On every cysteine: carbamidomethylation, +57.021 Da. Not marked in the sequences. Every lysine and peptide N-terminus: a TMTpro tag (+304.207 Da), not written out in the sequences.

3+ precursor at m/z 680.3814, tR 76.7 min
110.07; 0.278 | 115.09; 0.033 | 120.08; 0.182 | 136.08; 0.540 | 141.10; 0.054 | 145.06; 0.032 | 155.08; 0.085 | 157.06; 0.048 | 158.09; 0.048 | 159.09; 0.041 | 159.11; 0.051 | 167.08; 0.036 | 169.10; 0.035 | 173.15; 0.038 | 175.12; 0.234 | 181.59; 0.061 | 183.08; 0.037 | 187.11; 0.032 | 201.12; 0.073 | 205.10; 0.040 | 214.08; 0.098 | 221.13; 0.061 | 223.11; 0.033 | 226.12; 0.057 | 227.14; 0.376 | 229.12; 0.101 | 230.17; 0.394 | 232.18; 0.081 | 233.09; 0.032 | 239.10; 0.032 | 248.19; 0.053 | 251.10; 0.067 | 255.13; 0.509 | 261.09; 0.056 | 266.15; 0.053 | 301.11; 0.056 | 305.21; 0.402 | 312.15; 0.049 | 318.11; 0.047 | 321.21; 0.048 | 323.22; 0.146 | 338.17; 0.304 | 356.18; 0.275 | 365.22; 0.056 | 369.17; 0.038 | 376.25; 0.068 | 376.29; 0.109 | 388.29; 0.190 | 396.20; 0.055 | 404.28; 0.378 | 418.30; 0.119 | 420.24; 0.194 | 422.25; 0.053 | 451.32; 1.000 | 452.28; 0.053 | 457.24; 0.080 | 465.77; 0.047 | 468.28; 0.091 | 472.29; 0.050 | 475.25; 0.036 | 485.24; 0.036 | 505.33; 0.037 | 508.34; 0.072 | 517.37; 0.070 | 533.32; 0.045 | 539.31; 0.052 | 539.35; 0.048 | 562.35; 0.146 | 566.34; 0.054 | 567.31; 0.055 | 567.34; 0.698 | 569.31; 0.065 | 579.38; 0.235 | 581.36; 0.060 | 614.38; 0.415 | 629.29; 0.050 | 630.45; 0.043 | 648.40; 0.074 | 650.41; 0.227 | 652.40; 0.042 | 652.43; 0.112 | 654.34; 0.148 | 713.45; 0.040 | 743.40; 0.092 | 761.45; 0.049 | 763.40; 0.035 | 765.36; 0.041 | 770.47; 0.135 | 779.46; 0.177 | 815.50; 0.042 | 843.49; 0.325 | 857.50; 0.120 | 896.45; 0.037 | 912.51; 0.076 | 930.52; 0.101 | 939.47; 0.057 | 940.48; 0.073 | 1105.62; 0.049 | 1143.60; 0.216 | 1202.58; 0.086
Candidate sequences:
1. VYIYSSGSVEAQK - 0.99
PTMs: only the fixed ones
Elemental formula: C80[13C]14H149N17[15N]4O28
Calculated mass: 2038.1232 Da
Intensity explained: 39%
Backbone bonds with an ion: 8 of 12
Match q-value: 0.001
Protein match: Enolase-phosphatase E1 (Enoph1, Q8BGB7)
Protein positions: 146-158
Organism: Mus musculus
Ion assignments:
| m/z | ion |
|---|---|
| 451.32 | y1 |
| 567.34 | b2 |
| 136.08 | imm(Y) |
| 305.21 | intact tag |
| 404.28 | b1 |
| 843.49 | b4 |
| 579.38 | y2 |
| 650.41 | y3 |
| 1143.60 | b8-H2O |
| 779.46 | y4 |
| 562.35 | y2-NH3 |
| 652.43 | a3 |
| 376.29 | a1 |
| 930.52 | b5 |
| 912.51 | b5-H2O |
| 761.45 | y4-H2O |
| 539.35 | a2 |
| 815.50 | a4 |

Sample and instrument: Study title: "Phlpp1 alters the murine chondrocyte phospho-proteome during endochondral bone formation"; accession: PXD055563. The biological material was derived from Mus musculus. Experimental condition: material: chondrocytes; extract: total protein (unenriched); fraction: 11. For digestion, trypsin was used. Run on Orbitrap Fusion Lumos.